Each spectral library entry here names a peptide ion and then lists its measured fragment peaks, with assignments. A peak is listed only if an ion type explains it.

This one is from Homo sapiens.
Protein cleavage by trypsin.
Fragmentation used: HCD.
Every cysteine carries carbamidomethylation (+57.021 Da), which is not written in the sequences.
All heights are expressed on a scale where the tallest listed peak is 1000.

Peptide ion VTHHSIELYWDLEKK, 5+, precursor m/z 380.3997
110.071=60 <imm H>
129.102=233 <y1-18>
130.086=56 <y1-17>
136.075=1000 <imm Y>
147.112=71 <y1>
159.091=312 <imm W>
173.128=85 <a2>
201.123=179 <b2>
229.117=53 <b4-18^2>
275.124=80 <internal HH>
275.207=138 <y2>
302.112=51 <internal WD>
338.181=101 <b3>
358.159=50 <internal DLE>
386.238=65 <y3-18>
401.209=134 <y6-17^2>
402.702=181 <b7^2>
409.720=131 <y6^2>
459.244=65 <b8^2>
517.332=112 <y4>
544.258=64 <b5-18>
562.272=77 <b5>
632.359=207 <y5>
804.396=109 <b7>
Certainty: 0.99